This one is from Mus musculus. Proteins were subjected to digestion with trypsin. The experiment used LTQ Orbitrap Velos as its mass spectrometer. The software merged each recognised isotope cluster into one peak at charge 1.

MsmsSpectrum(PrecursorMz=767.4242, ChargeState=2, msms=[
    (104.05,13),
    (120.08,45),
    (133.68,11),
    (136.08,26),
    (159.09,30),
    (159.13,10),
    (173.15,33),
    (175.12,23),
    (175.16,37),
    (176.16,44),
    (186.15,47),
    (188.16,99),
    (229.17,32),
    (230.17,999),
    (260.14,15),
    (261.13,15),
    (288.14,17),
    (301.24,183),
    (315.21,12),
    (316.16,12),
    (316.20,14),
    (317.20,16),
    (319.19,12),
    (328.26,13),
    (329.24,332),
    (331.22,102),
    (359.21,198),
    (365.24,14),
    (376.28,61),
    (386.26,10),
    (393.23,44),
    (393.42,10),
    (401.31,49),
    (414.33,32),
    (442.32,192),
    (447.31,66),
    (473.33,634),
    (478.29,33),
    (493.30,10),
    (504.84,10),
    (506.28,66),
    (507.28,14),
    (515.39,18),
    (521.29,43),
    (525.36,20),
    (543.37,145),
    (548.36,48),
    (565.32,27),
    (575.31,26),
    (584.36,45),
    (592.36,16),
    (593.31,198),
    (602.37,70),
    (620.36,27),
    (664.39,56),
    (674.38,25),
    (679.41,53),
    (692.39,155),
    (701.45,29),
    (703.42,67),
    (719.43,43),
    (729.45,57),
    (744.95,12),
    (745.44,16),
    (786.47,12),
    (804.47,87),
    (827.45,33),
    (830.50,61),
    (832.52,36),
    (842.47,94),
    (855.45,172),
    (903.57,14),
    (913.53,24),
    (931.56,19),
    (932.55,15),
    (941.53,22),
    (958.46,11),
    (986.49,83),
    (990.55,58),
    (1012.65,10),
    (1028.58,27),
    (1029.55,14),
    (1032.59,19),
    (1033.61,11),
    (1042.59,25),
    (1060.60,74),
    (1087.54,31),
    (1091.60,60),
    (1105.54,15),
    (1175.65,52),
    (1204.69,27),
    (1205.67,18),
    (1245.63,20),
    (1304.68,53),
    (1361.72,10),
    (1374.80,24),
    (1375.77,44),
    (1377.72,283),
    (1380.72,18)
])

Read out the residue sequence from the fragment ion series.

Neutral mass 1532.834 Da (precursor m/z 767.4242, 2+).

In the y series, reading runs from the C-terminus and begins at water plus a proton (19.018):
y1 376.28: +357.26 = K(+229.16)
y? 679.41: +303.13 = a gap, perhaps M(+15.99) + R
y? 842.47: +163.06 = Y
y? 941.53: +99.06 = V
y? 1028.58: +87.05 = S
y? 1175.65: +147.07 = F
What remains between the final y ion and the whole peptide (MH+)? 358.19 = E with the terminal +229.16

The b ladder begins at 1.007 (a proton) and is read from the N-terminus:
b1 359.21: +358.20 = E with the terminal +229.16
b2 506.28: +147.07 = F
b3 593.31: +87.03 = S
b4 692.39: +99.08 = V
b5 855.45: +163.06 = Y

That gives (tmt)-EFSVY[gap 303.13]K(tmt); these steps do not settle the rest.

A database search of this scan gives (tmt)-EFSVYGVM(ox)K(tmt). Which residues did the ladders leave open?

Gap 303.13 -> GVM(ox) (303.125)
Its calculated mass is 1532.831 Da, and the precursor gives 1532.834.

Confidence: 99%
Explained peaks: 376.28: y1, 679.41: y4, 842.47: y5, 941.53: y6, 1028.58: y7, 1175.65: y8, 359.21: b1, 506.28: b2, 593.31: b3, 692.39: b4, 855.45: b5, 575.31: b3-H2O, 674.38: b4-H2O, 331.22: a1, 478.29: a2, 565.32: a3, 664.39: a4, 827.45: a5, 104.05: Imm-M, 120.08: Imm-F, 136.08: Imm-Y, 230.17: intact tag